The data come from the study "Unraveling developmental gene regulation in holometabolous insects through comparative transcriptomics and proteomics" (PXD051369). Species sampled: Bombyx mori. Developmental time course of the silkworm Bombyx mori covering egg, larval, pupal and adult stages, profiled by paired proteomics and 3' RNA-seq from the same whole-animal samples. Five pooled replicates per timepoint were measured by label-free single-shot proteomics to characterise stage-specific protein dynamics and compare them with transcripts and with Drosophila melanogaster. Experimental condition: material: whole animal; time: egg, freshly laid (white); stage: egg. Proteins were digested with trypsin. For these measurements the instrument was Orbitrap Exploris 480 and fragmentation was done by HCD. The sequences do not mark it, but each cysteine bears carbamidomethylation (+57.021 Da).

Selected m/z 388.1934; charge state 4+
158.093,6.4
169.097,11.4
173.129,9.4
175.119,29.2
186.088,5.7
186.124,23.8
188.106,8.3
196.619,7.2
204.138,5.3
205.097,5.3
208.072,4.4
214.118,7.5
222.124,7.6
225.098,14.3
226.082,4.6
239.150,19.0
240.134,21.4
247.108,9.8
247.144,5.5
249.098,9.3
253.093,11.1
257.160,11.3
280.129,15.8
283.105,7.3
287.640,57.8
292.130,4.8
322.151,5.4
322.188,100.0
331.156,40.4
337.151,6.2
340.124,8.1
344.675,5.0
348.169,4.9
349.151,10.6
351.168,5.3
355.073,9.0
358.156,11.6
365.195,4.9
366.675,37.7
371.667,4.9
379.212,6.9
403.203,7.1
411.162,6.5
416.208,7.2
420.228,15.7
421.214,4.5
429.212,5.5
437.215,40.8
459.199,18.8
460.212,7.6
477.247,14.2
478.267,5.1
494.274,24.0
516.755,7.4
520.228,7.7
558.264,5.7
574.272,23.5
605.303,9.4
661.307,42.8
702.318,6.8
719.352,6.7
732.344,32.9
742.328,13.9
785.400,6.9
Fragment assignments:
175.119: y1 +R
322.188: y2 +F
437.215: y3 +D
574.272: y4 +H
287.640: y4(2+)
661.307: y5 +S
331.156: y5(2+)
732.344: y6 +A
366.675: y6(2+)
416.208: y7(2+) +V
257.160: b2 +KQ
420.228: b3 +Y
477.247: b4 +G
605.303: b5 +Q
719.352: b6 +N
158.093: y1-NH3
322.151: y5-H2O(2+)
239.150: b2-H2O
240.134: b2-NH3
702.318: b6-NH3
351.168: b6-H2O(2+)
186.088: int. GQ
186.124: int. NV-CO
214.118: int. NV
225.098: int. SH
253.093: int. HD
292.130: int. QY
340.124: int. SHD
349.151: int. QYG
411.162: int. ASHD
First choice: KQYGQNVASHDFR
Reliability: firm
Calculated mass: 1548.7433 Da
Precursor mass error: +0.7 ppm
Intensity explained: 69%
Bond coverage: 11 of 12
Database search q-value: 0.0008
Protein: Egg-specific protein (693022, Q17219)
Protein's organism: Bombyx mori
Neutral mass: 1548.744 Da
Specificity: one end was not made by the enzyme
Order taken from the database: K1-Q2